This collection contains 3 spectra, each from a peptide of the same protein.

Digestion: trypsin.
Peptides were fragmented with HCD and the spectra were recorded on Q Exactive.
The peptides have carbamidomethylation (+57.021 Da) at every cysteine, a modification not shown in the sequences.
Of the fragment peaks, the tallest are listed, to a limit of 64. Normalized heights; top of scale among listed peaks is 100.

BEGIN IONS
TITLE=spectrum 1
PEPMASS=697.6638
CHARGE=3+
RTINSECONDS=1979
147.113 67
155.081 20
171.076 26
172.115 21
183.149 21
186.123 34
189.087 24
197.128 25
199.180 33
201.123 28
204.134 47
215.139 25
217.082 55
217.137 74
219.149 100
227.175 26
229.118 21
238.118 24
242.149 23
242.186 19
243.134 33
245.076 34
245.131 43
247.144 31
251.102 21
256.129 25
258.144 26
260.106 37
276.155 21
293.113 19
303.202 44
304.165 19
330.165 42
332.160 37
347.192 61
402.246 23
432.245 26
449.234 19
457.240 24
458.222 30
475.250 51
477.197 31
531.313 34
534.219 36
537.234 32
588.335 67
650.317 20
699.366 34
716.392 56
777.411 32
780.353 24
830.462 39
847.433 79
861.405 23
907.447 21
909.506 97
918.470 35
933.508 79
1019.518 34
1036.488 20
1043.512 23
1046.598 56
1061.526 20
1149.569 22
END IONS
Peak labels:
147.113  y1
276.155  y2
347.192  y3
475.250  y4
588.335  y5
716.392  y6
847.433  y7
918.470  y8
1019.518  y9
247.144  b2
304.165  b3
780.353  b7
258.144  y2-H2O
330.165  y3-NH3
457.240  y4-H2O
458.222  y4-NH3
699.366  y6-NH3
219.149  a2
238.118  internal GPT-H2O
256.129  internal GPT
477.197  internal PTYD
Call: FVGPTYDYETAMQIQAEK (confidence 0.99)
Looks chimeric with: AEFRDELLSVGVSQISAGSK (3+, m/z 698.37): y5 449.234, y8 777.411, b7 861.405, b9 1061.526

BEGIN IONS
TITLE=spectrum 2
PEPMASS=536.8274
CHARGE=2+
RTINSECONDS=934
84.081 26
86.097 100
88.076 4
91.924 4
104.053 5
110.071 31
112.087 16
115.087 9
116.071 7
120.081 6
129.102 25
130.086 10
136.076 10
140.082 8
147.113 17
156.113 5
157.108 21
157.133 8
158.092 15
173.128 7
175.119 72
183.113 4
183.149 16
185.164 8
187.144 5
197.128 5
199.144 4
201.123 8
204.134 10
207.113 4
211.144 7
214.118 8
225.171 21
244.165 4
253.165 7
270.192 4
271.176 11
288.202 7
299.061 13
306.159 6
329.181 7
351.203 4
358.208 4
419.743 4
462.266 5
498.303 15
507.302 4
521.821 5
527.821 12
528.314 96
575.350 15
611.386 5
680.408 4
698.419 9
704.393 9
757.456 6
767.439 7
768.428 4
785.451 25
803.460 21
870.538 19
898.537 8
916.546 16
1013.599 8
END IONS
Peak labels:
175.119  y1
288.202  y2
462.266  y4
575.350  y5
704.393  y6
803.460  y7
916.546  y8
270.192  b2
498.303  b4
611.386  b5
698.419  b6
785.451  b7
898.537  b8
157.108  y1-H2O
158.092  y1-NH3
271.176  y2-NH3
358.208  y3-NH3
253.165  b2-NH3
680.408  b6-H2O
767.439  b7-H2O
768.428  b7-NH3
757.456  a7
870.538  a8
527.821  parent-H2O²⁺
528.314  parent-NH3²⁺
173.128  internal LS-CO
183.113  internal LS-H2O
201.123  internal LS
86.097  imm L/I
112.087  imm R-NH3
Call: RIVELSSIR (confidence 0.99)

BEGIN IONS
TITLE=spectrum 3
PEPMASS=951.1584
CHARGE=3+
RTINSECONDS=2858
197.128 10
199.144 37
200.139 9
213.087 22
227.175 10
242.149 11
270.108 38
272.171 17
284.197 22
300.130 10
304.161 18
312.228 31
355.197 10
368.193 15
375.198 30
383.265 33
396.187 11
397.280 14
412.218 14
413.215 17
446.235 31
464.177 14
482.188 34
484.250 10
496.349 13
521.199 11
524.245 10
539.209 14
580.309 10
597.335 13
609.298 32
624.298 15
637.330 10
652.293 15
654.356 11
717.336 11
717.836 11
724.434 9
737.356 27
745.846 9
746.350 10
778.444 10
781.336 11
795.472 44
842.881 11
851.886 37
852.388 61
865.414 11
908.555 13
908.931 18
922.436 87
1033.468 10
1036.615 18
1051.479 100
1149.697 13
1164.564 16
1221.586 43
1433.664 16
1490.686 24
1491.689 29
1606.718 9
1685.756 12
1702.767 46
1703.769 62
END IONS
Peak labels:
304.161  y2
375.198  y3
446.235  y4
609.298  y5
737.356  y6
865.414  y7
922.436  y8
1051.479  y9
1164.564  y10
1221.586  y11
1433.664  y13
717.336  y13²⁺
1490.686  y14
745.846  y14²⁺
1702.767  y16
851.886  y16²⁺
199.144  b2
312.228  b3
383.265  b4
496.349  b5
724.434  b8
795.472  b9
908.555  b10
1036.615  b11
1149.697  b12
1033.468  y9-H2O
842.881  y16-H2O²⁺
778.444  b9-NH3
213.087  internal PD
242.149  internal LQ
270.108  internal PDG
284.197  internal VLA
300.130  internal GGNA
397.280  internal VLAL
482.188  internal PDGPD
539.209  internal PDGPDG
717.836  y13²⁺ M+1
746.350  y14²⁺ M+1
852.388  y16²⁺ M+1
1491.689  y14 M+1
1703.769  y16 M+1
Call: VVLALGGNALQLPDGPDGIEGQQYAAER (confidence 0.99)

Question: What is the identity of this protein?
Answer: Carbamate kinase (arcC, B5Y9F1, Coprothermobacter proteolyticus).

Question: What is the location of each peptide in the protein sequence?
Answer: VVLALGGNALQLPDGPDGIEGQQYAAER (3-30), FVGPTYDYETAMQIQAEK (129-146), RIVELSSIR (169-177).

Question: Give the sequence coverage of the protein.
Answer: The coverage comes to 55 of 311 residues, or 18%.